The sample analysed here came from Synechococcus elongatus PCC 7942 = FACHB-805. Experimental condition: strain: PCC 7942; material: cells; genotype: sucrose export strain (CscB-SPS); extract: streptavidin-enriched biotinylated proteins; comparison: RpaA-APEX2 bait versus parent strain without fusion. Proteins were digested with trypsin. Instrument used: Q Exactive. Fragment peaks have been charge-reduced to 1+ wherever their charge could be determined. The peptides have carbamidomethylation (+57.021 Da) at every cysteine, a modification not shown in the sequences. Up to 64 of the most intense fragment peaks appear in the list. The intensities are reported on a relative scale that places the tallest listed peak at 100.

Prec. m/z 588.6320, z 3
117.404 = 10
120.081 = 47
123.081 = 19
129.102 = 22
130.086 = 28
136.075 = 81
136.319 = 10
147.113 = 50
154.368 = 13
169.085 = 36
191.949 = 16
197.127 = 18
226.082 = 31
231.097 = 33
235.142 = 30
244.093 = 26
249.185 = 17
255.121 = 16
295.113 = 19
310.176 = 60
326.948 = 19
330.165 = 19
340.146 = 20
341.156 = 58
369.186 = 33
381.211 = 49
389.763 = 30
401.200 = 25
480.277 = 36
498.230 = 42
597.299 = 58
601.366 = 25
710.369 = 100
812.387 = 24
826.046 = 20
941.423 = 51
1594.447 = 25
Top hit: RPDEVTNELTEVAYK
Estimated confidence: confident
Not ruled out: nothing close
Modified residues: none | Precursor error: +0.2 ppm | Explained intensity: 63% | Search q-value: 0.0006 | Stretches of unproven order: R1-D3, T6-N7, T10-E11
Explained peaks: 129.10: y1-H2O; 130.09: y1-NH3; 136.08: immonium Y; 147.11: y1; 226.08: internal NE-H2O; 231.10: internal TE; 244.09: internal NE; 310.18: y2; 330.17: internal EVT; 369.19: b3; 381.21: y3; 401.20: internal TEVA; 480.28: y4; 498.23: b4; 597.30: b5; 710.37: y6; 812.39: b7; 941.42: b8